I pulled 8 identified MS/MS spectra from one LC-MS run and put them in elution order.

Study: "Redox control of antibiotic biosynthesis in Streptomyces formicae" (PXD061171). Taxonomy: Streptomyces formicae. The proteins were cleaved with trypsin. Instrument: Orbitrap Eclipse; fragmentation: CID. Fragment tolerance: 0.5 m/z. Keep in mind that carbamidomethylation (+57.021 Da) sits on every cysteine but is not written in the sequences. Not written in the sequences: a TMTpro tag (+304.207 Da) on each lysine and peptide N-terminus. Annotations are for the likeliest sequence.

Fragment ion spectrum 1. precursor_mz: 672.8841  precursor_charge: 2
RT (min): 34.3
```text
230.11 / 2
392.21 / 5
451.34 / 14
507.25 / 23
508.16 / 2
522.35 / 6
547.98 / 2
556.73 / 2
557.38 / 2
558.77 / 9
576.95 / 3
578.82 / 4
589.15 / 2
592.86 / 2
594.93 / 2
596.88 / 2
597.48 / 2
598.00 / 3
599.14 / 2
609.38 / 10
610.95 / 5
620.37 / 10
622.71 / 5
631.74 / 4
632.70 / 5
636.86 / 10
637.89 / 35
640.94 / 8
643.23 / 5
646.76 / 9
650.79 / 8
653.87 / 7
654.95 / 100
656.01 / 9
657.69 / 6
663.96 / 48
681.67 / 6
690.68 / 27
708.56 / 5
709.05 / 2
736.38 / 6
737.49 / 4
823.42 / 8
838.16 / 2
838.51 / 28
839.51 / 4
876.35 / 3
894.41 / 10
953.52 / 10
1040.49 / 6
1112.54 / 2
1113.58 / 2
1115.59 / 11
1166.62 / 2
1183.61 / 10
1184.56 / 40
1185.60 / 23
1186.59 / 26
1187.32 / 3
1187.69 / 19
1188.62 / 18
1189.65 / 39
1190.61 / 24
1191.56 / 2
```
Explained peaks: y1 = 451.34, y2 = 522.35, y3 = 609.38, y5 = 838.51, y6 = 953.52, b1 = 392.21, b2 = 507.25, b4 = 736.38, b5 = 823.42, b6 = 894.41, b6-18 = 876.35, prec-18^2 = 663.96, b2 13C = 508.16, y5 13C = 839.51
Peptide matches: {"SDTQSAK": 0.99}
Residues whose order the peaks leave open: T3-Q4

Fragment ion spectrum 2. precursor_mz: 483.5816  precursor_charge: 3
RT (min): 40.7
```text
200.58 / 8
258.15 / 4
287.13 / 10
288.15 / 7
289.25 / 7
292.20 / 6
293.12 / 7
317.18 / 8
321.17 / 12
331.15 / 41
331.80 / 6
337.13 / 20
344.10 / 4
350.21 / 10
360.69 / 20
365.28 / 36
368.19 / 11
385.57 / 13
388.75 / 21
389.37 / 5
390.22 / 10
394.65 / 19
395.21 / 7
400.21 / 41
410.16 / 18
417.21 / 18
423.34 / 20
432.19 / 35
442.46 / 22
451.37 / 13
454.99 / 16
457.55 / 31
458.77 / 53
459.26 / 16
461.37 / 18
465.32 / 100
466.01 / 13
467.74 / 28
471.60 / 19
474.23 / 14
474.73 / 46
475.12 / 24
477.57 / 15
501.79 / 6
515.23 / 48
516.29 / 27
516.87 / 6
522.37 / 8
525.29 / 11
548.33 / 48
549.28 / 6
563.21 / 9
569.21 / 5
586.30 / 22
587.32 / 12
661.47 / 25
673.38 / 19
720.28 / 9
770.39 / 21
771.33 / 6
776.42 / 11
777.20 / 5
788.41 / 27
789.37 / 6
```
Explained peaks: y3 = 400.21, y3^2 = 200.58, y4 = 515.23, y4^2 = 258.15, y5 = 586.30, y6 = 673.38, y6^2 = 337.13, y7 = 788.41, y7^2 = 394.65, y8^2 = 451.37, b2 = 548.33, b3 = 661.47, b4 = 776.42, b5^2 = 432.19, b6^2 = 467.74, b7^2 = 525.29, b5-18^2 = 423.34, b6-18^2 = 458.77, b2 13C = 549.28, y7 13C = 789.37
Peptide matches: {"QDLDSADPQR": 0.99}
Residues whose order the peaks leave open: Q1-D2, P8-R10

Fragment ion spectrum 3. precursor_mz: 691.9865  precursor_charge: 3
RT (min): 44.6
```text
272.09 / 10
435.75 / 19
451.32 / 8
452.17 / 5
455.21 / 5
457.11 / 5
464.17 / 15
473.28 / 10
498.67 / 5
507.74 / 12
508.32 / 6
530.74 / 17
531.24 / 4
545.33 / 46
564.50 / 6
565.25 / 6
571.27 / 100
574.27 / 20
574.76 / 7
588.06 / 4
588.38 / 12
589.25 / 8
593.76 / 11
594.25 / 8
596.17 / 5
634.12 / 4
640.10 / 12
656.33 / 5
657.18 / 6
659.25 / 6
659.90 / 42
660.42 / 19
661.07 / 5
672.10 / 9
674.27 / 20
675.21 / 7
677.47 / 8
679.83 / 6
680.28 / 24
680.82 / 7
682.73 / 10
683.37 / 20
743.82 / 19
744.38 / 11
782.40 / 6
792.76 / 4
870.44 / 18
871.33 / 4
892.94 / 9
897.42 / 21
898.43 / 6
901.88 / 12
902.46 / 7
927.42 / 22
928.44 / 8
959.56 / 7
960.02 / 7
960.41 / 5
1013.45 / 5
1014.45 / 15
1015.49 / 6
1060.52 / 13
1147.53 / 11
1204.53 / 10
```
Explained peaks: y2 = 272.09, y5 = 473.28, y6 = 588.38, y7 = 659.25, y9 = 870.44, y9^2 = 435.75, y10 = 927.42, y10^2 = 464.17, y11 = 1014.45, y11^2 = 507.74, b5 = 782.40, b6 = 897.42, b7 = 1060.52, b7^2 = 530.74, b8 = 1147.53, b8^2 = 574.27, b9 = 1204.53, b12^2 = 743.82, b16^2 = 901.88, y6-17 = 571.27, b9-18^2 = 593.76, b16-18^2 = 892.94, y9 13C = 871.33, b6 13C = 898.43, y10 13C = 928.44, y11 13C = 1015.49
Peptide matches: {"GAYGEDYSGPNADGGSPR": 0.99}
Residues whose order the peaks leave open: G1-E5, P10-N11, G14-S16, P17-R18

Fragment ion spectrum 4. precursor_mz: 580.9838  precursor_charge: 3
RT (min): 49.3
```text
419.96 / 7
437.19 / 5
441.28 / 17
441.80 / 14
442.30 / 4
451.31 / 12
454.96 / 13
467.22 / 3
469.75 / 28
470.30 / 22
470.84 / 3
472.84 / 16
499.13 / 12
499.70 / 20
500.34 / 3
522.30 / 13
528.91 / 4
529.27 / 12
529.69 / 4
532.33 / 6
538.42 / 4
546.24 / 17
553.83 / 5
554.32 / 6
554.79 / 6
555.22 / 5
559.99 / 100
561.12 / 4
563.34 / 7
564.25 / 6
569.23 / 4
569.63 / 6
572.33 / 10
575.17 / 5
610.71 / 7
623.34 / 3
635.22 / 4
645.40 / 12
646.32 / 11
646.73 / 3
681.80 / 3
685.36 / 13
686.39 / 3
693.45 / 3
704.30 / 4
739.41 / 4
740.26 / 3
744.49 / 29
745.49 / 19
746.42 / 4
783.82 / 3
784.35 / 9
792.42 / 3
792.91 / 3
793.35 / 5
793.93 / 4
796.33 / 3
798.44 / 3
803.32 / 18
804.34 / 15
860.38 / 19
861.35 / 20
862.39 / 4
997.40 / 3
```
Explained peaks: y5 = 635.22, y7 = 803.32, y8 = 860.38, y9 = 997.40, y9^2 = 499.70, b3 = 532.33, b4 = 645.40, b5 = 744.49, b6^2 = 441.28, b7^2 = 469.75, b13^2 = 784.35
Peptide matches: {"GAVLVHGPAPM[Oxidation]TDR": 0.99}
Residues whose order the peaks leave open: G1-V3, P8-A9, P10-D13

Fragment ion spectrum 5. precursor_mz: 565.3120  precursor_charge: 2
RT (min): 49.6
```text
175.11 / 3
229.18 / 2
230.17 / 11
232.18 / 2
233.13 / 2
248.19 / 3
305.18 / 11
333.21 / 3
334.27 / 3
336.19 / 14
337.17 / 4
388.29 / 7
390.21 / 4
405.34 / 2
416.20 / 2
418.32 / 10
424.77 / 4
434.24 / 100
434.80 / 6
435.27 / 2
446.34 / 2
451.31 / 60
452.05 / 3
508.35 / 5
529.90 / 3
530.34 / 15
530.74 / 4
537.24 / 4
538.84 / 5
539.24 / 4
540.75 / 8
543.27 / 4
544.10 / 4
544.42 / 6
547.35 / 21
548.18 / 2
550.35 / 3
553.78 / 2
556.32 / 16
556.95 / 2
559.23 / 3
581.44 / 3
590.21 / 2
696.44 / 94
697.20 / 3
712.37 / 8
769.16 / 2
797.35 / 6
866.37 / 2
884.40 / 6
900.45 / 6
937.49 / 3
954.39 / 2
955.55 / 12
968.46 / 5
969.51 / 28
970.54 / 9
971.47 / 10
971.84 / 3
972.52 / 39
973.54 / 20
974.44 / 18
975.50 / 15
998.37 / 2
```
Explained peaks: y1 = 175.11, y3 = 333.21, y4 = 434.24, y6 = 712.37, b1 = 418.32, b2 = 581.44, b3 = 696.44, b4 = 797.35, b5 = 884.40, b6 = 955.55, y2-17 = 229.18, y4-18 = 416.20, b6-18 = 937.49, prec-18^2 = 556.32
Peptide matches: {"LYDTSAR": 0.98}
Residues whose order the peaks leave open: none

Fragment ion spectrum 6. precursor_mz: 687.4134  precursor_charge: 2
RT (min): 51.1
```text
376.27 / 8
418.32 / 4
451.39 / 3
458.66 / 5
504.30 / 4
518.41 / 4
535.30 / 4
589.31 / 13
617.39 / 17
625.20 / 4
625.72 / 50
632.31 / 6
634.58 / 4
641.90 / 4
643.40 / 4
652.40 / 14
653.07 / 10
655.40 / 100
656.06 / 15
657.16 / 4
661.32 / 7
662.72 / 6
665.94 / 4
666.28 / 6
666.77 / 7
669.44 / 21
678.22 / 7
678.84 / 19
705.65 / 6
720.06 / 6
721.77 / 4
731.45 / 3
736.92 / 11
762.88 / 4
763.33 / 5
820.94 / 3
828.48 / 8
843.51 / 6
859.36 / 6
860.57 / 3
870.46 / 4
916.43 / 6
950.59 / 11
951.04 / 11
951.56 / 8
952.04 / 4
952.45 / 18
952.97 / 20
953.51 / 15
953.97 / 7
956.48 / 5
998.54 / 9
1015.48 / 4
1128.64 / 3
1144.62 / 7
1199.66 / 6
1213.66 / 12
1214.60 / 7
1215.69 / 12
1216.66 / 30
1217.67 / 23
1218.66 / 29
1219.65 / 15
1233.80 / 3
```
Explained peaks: y6 = 643.40, y8 = 870.46, y9 = 998.54, b1 = 376.27, b2 = 504.30, b3 = 632.31, b4 = 731.45, b5 = 859.36, b6 = 916.43, b7 = 1015.48, b8 = 1128.64, b9 = 1199.66
Peptide matches: {"AQQVQGVIAR": 0.90}
Residues whose order the peaks leave open: none

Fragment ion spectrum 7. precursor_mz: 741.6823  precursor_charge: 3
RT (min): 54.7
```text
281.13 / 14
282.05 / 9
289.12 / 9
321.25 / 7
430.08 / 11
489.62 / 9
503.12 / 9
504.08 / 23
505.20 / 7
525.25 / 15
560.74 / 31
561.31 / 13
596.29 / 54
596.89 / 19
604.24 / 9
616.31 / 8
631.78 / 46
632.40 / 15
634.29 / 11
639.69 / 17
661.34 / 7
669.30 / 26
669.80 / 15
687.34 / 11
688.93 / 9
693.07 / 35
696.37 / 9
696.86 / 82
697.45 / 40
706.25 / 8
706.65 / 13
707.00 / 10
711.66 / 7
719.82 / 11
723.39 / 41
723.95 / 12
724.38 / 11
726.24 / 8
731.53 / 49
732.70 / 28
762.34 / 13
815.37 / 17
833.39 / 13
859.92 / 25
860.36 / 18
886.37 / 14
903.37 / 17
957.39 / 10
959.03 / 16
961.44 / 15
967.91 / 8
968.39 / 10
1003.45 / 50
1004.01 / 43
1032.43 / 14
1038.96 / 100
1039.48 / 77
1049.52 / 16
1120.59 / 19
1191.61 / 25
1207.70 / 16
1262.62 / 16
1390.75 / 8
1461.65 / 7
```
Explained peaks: y3 = 289.12, y6 = 634.29, y7 = 762.34, y8 = 833.39, y9 = 961.44, y10 = 1032.43, b8 = 1049.52, b9 = 1120.59, b9^2 = 560.74, b10 = 1191.61, b10^2 = 596.29, b11 = 1262.62, b11^2 = 631.78, b12 = 1390.75, b13 = 1461.65, b13^2 = 731.53, b15^2 = 859.92, b16^2 = 903.37, b17^2 = 968.39, b18^2 = 1003.45, b19^2 = 1038.96, y6-18 = 616.31, y8-18 = 815.37, b17-18^2 = 959.03
Peptide matches: {"ESAEADAAAAAQAQESEAAQ": 0.90}
Residues whose order the peaks leave open: E1-A8

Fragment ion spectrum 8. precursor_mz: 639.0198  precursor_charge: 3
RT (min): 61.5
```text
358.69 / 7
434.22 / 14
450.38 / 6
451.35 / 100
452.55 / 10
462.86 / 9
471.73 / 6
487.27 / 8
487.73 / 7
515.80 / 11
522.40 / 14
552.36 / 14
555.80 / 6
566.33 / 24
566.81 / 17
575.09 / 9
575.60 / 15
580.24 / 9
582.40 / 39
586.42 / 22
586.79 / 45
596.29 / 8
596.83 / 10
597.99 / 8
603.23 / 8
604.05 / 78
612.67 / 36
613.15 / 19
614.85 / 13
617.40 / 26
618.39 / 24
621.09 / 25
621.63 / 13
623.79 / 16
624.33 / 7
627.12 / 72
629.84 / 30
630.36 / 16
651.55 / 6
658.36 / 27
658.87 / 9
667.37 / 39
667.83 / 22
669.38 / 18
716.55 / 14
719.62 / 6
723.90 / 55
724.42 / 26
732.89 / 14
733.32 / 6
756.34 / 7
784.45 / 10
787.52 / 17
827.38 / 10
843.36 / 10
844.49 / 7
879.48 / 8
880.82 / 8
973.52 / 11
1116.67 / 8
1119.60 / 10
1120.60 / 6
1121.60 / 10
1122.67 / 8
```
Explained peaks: y1 = 451.35, y2 = 582.40, y3 = 669.38, y4 = 784.45, y6^2 = 471.73, b4 = 716.55, b5 = 787.52, b7 = 973.52, b7^2 = 487.27, b8^2 = 515.80, b9^2 = 566.33, b10^2 = 623.79, b11^2 = 667.37, y3-18 = 651.55, y8-18^2 = 555.80, b10-18^2 = 614.85, b12-18^2 = 723.90, a3 = 617.40, b12^2 or y12-18^2 = 732.89, y1 13C = 452.55
Peptide matches: {"QVLAAGEGTDSMK": 0.99}
Residues whose order the peaks leave open: Q1-A4, G6-E7